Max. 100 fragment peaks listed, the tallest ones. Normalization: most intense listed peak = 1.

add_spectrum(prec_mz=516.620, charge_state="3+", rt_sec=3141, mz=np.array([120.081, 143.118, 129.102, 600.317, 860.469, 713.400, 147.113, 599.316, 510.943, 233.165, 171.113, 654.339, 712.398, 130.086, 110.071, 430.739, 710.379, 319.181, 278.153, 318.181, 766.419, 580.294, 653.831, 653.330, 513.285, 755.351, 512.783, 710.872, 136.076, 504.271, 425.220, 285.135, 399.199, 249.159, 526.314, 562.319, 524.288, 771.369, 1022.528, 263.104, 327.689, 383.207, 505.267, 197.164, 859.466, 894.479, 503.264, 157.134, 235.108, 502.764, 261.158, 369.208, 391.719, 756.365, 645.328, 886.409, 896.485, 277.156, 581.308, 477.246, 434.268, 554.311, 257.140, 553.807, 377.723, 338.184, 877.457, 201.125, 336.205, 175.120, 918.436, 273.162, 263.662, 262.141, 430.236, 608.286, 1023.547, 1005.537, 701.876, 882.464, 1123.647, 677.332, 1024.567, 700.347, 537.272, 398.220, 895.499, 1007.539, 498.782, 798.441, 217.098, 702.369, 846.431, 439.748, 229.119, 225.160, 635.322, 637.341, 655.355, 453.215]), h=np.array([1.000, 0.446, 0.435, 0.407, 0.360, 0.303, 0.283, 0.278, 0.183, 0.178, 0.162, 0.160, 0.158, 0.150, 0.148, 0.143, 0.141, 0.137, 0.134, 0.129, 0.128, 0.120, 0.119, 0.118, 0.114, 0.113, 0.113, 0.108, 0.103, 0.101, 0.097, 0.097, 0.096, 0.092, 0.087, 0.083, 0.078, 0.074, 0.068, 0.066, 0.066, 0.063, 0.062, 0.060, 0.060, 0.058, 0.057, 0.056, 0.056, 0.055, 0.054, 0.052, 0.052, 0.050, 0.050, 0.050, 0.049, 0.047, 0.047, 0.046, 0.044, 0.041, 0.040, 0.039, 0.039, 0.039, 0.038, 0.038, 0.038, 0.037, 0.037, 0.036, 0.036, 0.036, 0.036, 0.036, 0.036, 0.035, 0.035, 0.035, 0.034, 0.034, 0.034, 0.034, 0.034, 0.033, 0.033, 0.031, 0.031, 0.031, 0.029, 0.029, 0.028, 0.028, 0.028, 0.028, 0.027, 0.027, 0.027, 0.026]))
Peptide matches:
* KIFHQQLEVFMK | 0.99
Modifications: none | Molecular formula: C73H114N18O17S | Calculated monoisotopic mass: 1546.8330 Da | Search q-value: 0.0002 | Precursor neutral mass: 1546.838 Da
Ion assignments:
110.071 → Imm-H
120.081 → Imm-F
129.102 → y1-18
130.086 → y1-17
147.113 → y1
201.125 → int. EV-28
225.160 → b2-17
229.119 → int. EV
233.165 → int. IF-28
257.140 → int. FH-28
261.158 → int. IF
263.662 → b4^2
278.153 → y2
285.135 → int. FH
319.181 → b5-17^2
327.689 → b5^2
383.207 → b6-17^2
391.719 → b6^2
398.220 → int. IFH
425.220 → y3
439.748 → b7-17^2
502.764 → y8-18^2
503.264 → y8-17^2
504.271 → b8-17^2
510.943 → p-17^3
512.783 → b8^2
513.285 → b8^2 isotope
524.288 → y4
526.314 → b4
553.807 → b9-17^2
554.311 → b9-17^2 isotope
562.319 → b9^2
580.294 → y9^2
635.322 → y5-18
637.341 → b5-17
645.328 → y10-17^2
653.330 → y5
653.831 → y10^2
654.339 → y10^2 isotope
701.876 → y11-17^2
710.379 → y11^2
766.419 → y6
877.457 → y7-17
894.479 → y7
895.499 → b7
1007.539 → b8-17
1022.528 → y8
1024.567 → b8
1123.647 → b9

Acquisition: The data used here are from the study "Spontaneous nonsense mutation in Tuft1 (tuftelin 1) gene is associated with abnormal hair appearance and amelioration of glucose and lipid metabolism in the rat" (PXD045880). The sample was obtained from Rattus norvegicus. Sample conditions: strain: BXH6 recombinant inbred; material: liver; genotype: wild type. Proteolytic enzyme: trypsin. Fragment spectra were generated by HCD and measured on Orbitrap Exploris 480.